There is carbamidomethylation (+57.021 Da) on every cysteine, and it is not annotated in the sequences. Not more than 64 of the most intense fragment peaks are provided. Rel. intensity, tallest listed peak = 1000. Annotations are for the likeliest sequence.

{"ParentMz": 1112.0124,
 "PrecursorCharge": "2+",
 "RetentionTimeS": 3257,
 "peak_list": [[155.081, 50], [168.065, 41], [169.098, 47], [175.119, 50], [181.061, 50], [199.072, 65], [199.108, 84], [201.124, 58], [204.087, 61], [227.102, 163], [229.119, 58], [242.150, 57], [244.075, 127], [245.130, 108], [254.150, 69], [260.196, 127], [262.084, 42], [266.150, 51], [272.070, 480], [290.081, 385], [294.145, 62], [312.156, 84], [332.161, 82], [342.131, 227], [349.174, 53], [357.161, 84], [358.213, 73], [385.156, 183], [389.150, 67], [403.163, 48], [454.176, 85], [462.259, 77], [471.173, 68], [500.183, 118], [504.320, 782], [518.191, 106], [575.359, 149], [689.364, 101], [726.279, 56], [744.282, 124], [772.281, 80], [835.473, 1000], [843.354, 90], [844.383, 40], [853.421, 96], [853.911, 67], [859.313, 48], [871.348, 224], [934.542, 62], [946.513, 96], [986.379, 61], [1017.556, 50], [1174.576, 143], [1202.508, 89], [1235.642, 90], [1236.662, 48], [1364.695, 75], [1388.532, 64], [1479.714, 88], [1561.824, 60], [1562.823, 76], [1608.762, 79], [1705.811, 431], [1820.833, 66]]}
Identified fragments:
260.196,y2+
504.320,y4+
575.359,y5+
835.473,y7+
934.542,y8+
1235.642,y11+
1364.695,y12+
1479.714,y13+
1608.762,y14+
1705.811,y15+
853.421,y15++
1820.833,y16+
290.081,b2+
403.163,b3+
518.191,b4+
744.282,b6+
859.313,b7+
1388.532,b12+
272.070,b2-H2O+
385.156,b3-H2O+
500.183,b4-H2O+
726.279,b6-H2O+
262.084,a2+
169.098,int. AP
199.108,int. PE-CO
201.124,int. LD-CO
227.102,int. PE
229.119,int. LD
245.130,int. PF
332.161,int. PYA
342.131,int. DPE
358.213,int. PFL
389.150,int. CLD
471.173,int. PEDE
689.364,int. PYAPFL
Match: ECLDPEDED[Dehydrated]GFVPYAPFLK
P(correct): 0.80
Next best: none
Neutral mass: 2222.010 Da

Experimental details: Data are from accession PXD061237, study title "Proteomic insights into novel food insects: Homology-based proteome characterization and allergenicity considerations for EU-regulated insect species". Six edible insect species were profiled by nanoflow LC-MS/MS to build homology-based protein databases and detect allergens. The design compares species rather than treatments. Conditions of this sample: material: dried whole insect powder. Digested with trypsin. For these measurements the instrument was Q Exactive HF.